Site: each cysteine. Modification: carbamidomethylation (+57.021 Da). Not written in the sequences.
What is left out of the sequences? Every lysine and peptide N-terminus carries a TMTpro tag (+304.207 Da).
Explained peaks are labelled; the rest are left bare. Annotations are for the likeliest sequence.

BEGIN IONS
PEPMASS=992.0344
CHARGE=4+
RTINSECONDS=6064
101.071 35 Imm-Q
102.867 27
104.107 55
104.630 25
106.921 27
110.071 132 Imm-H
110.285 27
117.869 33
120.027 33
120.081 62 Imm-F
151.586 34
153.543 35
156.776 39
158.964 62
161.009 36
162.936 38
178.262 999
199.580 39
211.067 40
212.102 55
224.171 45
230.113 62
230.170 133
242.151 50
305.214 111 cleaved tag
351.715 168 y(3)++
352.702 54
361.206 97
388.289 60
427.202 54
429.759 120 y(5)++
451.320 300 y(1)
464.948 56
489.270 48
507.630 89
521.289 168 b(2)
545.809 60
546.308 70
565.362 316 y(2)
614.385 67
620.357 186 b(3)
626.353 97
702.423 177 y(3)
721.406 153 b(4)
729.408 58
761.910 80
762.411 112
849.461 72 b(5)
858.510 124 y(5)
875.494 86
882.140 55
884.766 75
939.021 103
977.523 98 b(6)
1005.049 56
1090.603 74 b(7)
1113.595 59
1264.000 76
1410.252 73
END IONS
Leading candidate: TDVTQQLSTLFQDKLGDASTYADGVHNK
Assignment confidence: strong, 90%
Modifications: only the fixed ones
Error: +2.2 ppm
Intensity explained: 40%
Bond coverage: 10 of 27
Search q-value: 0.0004
Protein's organism: Mus musculus

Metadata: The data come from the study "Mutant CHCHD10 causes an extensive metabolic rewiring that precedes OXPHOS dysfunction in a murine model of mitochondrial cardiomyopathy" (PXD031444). Biological source: Mus musculus. Experimental condition: material: heart. The protein sample was treated with trypsin for digestion. Recorded with HCD fragmentation (instrument: Orbitrap Fusion Lumos).